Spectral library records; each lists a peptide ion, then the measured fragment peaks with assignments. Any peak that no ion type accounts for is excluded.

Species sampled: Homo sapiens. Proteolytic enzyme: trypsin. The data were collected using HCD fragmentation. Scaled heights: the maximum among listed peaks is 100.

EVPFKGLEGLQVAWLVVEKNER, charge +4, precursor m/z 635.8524
pk 101.071 14 (immonium Q)
pk 102.055 13 (a1)
pk 120.081 19 (immonium F)
pk 143.118 11 (internal GL-CO)
pk 159.092 30 (immonium W)
pk 171.113 9 (internal GL)
pk 175.120 10 (y1)
pk 201.123 100 (a2)
pk 211.107 12 (b2-H2O)
pk 217.133 13 (internal PF-CO)
pk 228.134 6 (internal QV)
pk 229.118 20 (b2)
pk 245.129 8 (internal PF)
pk 258.124 11 (internal AW)
pk 299.171 7 (internal GLQ)
pk 373.223 12 (internal PFK)
pk 418.208 6 (y3)
pk 437.242 12 (y7^2+)
pk 470.274 8 (internal VAWL)
pk 485.270 12 (y8-NH3^2+)
pk 493.786 11 (y8^2+)
pk 543.331 10 (internal PFKGL)
pk 546.299 13 (y4)
pk 586.824 20 (y9^2+)
pk 622.344 34 (y10^2+)
pk 671.877 37 (y11^2+)
pk 675.344 24 (y5)
pk 690.058 10 (y18^3+)
pk 727.396 16 (y12-NH3^2+)
pk 727.900 16 (y12-NH3^2+ 13C)
pk 735.905 17 (y12^2+)
pk 771.431 32 (b7)
pk 774.411 46 (y6)
pk 820.963 7 (y14^2+)
pk 873.479 46 (y7)
pk 939.493 7 (b9-H2O)
pk 940.500 7 (b9-H2O 13C)
pk 970.535 24 (y17^2+)
pk 986.565 26 (y8)
pk 1034.571 7 (y18^2+)
pk 1172.635 14 (y9)
pk 1243.669 11 (y10)
ID confidence: 0.99

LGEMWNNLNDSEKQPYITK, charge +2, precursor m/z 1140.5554
pk 129.103 13 (y1-H2O)
pk 130.087 4 (y1-NH3)
pk 147.113 7 (y1)
pk 159.092 3 (immonium W)
pk 230.151 5 (y2-H2O)
pk 233.129 5 (internal PY-CO)
pk 248.161 40 (y2)
pk 261.124 17 (internal PY)
pk 300.156 19 (b3)
pk 318.129 4 (internal MW)
pk 361.245 24 (y3)
pk 374.208 5 (internal PYI)
pk 431.196 4 (b4)
pk 475.256 4 (internal PYIT)
pk 524.310 4 (y4)
pk 589.281 6 (a5)
pk 617.278 12 (b5)
pk 621.361 100 (y5)
pk 714.295 4 (b6-NH3)
pk 731.322 6 (b6)
pk 731.406 10 (y6-H2O)
pk 732.396 13 (y6-NH3)
pk 749.421 14 (y6)
pk 828.335 11 (b7-NH3)
pk 832.419 3 (y14^2+)
pk 832.921 5 (y14^2+ 13C)
pk 877.518 13 (y7)
pk 925.463 7 (y15^2+)
pk 941.416 12 (b8-NH3)
pk 990.979 16 (y16^2+)
pk 1093.587 14 (y9)
pk 1131.549 6 (precursor-H2O^2+)
pk 1132.042 40 (precursor-NH3^2+)
pk 1208.614 5 (y10)
pk 1322.662 31 (y11)
pk 1435.738 12 (y12)
pk 1436.739 13 (y12 13C)
pk 1531.692 4 (b13)
pk 1549.780 12 (y13)
pk 1641.718 4 (b14-H2O)
pk 1642.728 13 (b14-NH3)
pk 1659.739 20 (b14)
pk 1663.822 13 (y14)
ID confidence: 0.99

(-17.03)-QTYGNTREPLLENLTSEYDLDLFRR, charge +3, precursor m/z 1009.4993
pk 112.087 2 (immonium R-NH3)
pk 136.076 6 (immonium Y)
pk 175.119 19 (y1)
pk 244.093 2 (internal EN)
pk 296.190 100 (y4^2+)
pk 353.703 4 (y5^2+)
pk 357.177 3 (internal LEN)
pk 410.245 83 (y6^2+)
pk 467.759 3 (y7^2+)
pk 515.733 3 (b9^2+)
pk 549.291 11 (y8^2+)
pk 572.276 3 (b10^2+)
pk 591.372 4 (y4)
pk 628.816 3 (b11^2+)
pk 648.264 3 (b6)
pk 657.326 2 (y10^2+)
pk 689.374 2 (y5-NH3)
pk 693.342 2 (b12^2+)
pk 707.851 3 (y11^2+)
pk 764.394 2 (y12^2+)
pk 764.894 2 (y12^2+ 13C)
pk 804.365 4 (b7)
pk 806.905 5 (b14^2+)
pk 807.405 5 (b14^2+ 13C)
pk 819.485 2 (y6)
pk 821.416 8 (y13^2+)
pk 857.428 2 (b15^2+)
pk 885.936 3 (y14^2+)
pk 917.488 4 (y7-NH3)
pk 933.408 11 (b8)
pk 942.475 3 (y15^2+)
pk 1003.499 11 (precursor-H2O^3+)
pk 1003.832 33 (precursor-NH3^3+)
pk 1047.547 10 (y17^2+)
pk 1080.550 4 (y8-NH3)
pk 1097.578 2 (y8)
pk 1143.543 8 (b10)
pk 1209.589 2 (y9-NH3)
pk 1256.628 7 (b11)
pk 1296.622 4 (y10-NH3)
pk 1385.669 5 (b12)
pk 1397.672 3 (y11-NH3)
pk 1414.698 2 (y11)
pk 1426.688 2 (b24^2+)
pk 1427.195 4 (b24^2+ 13C)
pk 1499.718 3 (b13)
pk 1500.717 3 (b13 13C)
ID confidence: 0.99